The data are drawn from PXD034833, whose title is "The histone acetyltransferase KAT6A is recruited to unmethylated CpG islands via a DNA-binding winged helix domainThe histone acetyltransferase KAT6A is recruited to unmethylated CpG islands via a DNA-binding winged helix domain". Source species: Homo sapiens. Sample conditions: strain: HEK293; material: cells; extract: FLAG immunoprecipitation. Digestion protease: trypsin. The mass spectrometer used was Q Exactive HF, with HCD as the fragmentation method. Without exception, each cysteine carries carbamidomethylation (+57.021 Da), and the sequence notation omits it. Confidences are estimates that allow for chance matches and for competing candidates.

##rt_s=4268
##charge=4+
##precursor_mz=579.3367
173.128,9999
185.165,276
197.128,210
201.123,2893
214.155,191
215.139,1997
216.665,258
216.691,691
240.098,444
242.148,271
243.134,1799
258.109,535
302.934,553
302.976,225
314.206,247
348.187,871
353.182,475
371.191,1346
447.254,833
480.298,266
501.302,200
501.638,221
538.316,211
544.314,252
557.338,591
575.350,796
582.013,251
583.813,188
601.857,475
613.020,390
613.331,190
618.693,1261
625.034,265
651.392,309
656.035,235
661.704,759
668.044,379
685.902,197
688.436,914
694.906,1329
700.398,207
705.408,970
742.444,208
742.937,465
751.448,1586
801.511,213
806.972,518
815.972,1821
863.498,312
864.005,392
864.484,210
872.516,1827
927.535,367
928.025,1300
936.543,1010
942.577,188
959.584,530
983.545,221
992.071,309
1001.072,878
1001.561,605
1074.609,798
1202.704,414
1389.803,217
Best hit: TVLEQLELSVKDGTILKVSNK
P(correct): 99%
Elemental formula: C102H180N26O34; Calculated monoisotopic mass: 2313.3155 Da; Backbone bonds with an ion: 16 of 20; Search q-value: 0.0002; Source protein: Histone acetyltransferase KAT6A (KAT6A, Q92794); Order not fixed by the main ion series: T1-V2, G13-T14, S19-K21
Fragment ions: 173.13 = a2, 197.13 = internal TI-H2O, 201.12 = b2, 214.16 = internal QL-CO, 215.14 = internal TI, 240.10 = internal EQ-H2O, 242.15 = internal QL, 243.13 = internal LE, 258.11 = internal EQ, 314.21 = b3, 348.19 = y3, 353.18 = internal LEQ-H2O, 371.19 = internal LEQ, 447.25 = y4, 480.30 = y9++, 501.30 = y14+++, 501.64 = y14+++ 13C, 544.31 = y15+++, 557.34 = y5-H2O, 575.35 = y5, 582.01 = y16+++, 601.86 = y11++, 651.39 = y12++, 685.90 = y13-H2O++, 688.44 = y6, 694.91 = y13++, 705.41 = y19+++, 742.44 = y14-H2O++, 742.94 = y14-NH3++, 751.45 = y14++, 801.51 = y7, 806.97 = y15-H2O++, 815.97 = y15++, 863.50 = y16-H2O++, 864.01 = y16-NH3++, 872.52 = y16++, 927.54 = y17-H2O++, 928.03 = y17-NH3++, 936.54 = y17++, 959.58 = y9, 992.07 = y18-H2O++, 1001.07 = y18++, 1074.61 = y10, 1202.70 = y11